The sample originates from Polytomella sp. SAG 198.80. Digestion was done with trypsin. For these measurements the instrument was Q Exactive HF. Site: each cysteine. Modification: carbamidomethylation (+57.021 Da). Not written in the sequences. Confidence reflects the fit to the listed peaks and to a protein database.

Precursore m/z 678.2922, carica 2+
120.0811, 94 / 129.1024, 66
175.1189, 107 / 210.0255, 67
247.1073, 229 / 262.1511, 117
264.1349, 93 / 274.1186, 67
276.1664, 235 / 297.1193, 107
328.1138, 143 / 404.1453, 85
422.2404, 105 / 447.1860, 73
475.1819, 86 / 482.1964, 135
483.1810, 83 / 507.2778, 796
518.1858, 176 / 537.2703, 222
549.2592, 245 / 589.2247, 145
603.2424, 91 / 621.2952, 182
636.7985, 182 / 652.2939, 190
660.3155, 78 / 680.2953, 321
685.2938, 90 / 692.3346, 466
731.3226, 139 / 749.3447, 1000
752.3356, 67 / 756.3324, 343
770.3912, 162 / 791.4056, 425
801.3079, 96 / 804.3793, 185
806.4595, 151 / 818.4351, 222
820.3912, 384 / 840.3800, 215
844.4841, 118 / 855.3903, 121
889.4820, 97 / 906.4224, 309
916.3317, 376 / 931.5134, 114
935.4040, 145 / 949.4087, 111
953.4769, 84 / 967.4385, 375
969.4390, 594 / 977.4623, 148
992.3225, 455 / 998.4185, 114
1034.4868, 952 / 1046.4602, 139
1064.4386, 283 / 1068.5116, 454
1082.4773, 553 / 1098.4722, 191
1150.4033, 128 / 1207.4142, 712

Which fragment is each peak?
- y3 +FQK, 422.2404
- y4 +D, 537.2703
- y5 +D, 652.2939
- y6 +P, 749.3447
- y7 +A, 820.3912
- y8 +D, 935.4040
- y9 +E, 1064.4386
- y1-18, 129.1024
- y6-18, 731.3226
- y9-18, 1046.4602
- b2-18, 274.1186
- b3-17, 404.1453
- b4-18, 518.1858
- b5-18, 589.2247
- b7-18, 801.3079
- b8-18, 916.3317
- a2, 264.1349
- internal-PDD, 328.1138
- internal-PDDF, 475.1819
- internal-PDDFQ, 603.2424
- imm. F, 120.0811

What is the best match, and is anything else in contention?
QYEDAPDDFQK [0.99]